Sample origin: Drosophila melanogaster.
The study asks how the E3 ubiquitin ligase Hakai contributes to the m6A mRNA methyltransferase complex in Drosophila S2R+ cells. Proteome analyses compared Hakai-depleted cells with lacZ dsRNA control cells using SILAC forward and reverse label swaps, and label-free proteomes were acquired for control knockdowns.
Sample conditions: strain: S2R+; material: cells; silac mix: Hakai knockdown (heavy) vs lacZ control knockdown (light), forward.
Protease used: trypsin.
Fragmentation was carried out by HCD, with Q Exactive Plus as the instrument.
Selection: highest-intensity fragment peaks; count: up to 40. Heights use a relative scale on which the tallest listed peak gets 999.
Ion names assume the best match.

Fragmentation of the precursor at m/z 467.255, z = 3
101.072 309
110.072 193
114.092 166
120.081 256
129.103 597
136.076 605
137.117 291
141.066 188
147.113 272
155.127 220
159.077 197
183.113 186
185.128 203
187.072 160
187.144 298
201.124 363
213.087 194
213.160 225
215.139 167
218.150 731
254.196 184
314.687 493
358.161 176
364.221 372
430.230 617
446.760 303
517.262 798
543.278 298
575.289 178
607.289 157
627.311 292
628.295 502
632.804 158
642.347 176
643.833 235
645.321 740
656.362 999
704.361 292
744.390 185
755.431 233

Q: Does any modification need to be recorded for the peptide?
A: No modifications to list.

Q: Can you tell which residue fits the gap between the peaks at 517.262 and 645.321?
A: The gap equals 128.059 and corresponds to glutamine (Q), which has a residue mass of 128.059.

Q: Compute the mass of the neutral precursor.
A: Neutral mass: 1398.743 Da; formula: (m/z − 1.00728) × 3.

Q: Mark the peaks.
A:
101.07 → immonium Q
129.10 → y1-H2O
147.11 → y1
159.08 → internal-DA-CO
187.07 → internal-DA
201.12 → y2-NH3
213.09 → internal-PD
213.16 → internal-LV
218.15 → y2
358.16 → internal-DEL
430.23 → y4
517.26 → y5
543.28 → b5
628.30 → y6-NH3
643.83 → y12++
645.32 → y6
656.36 → b6
744.39 → y7
755.43 → b7

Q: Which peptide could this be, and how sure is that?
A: IGKDELVQSPDAK
Confidence: 0.99
Competing matches: none

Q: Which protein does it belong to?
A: SD01848p (CPT2, Q8MQY1), residues 254 to 266.

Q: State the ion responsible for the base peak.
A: For m/z 656.362, the assignment is b6: the first 6 residues (IGKDEL), charge 1+.

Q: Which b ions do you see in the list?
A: b5, b6 and b7.

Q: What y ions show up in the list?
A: y1, y2, y4, y5, y6, y7 and y12.